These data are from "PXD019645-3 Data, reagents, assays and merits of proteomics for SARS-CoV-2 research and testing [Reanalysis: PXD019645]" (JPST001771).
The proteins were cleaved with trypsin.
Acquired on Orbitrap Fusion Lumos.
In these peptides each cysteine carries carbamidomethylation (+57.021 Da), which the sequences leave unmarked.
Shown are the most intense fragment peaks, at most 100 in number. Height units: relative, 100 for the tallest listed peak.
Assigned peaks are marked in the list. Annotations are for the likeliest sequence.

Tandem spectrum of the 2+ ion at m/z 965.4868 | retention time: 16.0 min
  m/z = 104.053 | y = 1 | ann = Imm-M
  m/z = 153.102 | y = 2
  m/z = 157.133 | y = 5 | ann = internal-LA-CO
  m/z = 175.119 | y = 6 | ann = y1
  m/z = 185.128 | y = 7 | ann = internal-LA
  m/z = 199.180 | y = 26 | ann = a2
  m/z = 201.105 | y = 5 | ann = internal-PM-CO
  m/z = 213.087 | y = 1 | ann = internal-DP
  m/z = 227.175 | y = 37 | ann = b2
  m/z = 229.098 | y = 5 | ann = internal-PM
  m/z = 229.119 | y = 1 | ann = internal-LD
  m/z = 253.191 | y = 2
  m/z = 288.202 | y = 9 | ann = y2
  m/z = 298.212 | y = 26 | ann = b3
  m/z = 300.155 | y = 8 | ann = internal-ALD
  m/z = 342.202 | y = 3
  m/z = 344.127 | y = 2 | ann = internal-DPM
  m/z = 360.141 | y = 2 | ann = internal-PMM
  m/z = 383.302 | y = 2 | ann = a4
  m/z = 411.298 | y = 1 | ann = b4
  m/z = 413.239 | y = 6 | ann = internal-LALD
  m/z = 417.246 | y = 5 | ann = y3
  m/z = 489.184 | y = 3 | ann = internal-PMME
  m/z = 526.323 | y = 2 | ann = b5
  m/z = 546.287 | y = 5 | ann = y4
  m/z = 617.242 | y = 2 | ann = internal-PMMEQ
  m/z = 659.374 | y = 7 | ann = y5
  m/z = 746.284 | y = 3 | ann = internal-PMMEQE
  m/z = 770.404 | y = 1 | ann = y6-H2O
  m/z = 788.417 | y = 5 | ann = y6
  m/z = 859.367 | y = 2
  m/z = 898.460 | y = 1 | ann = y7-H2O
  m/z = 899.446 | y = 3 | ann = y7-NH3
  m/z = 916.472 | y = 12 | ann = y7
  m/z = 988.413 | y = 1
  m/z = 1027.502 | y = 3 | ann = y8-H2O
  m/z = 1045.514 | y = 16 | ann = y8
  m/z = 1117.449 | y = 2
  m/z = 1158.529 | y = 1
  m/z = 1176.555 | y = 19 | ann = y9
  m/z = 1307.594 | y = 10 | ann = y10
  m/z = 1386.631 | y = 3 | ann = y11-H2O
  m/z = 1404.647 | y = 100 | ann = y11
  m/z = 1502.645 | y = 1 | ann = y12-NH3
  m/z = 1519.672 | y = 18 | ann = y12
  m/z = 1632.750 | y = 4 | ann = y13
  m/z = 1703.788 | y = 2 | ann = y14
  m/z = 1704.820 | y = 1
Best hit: LLALDPMMEQEIEEIR (confidence 99%)
PTMs: none
Formula: C83H140N20O28S2
Calculated monoisotopic mass: 1928.9587 Da
Explained intensity: 96%
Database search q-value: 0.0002
Stretches of unproven order: none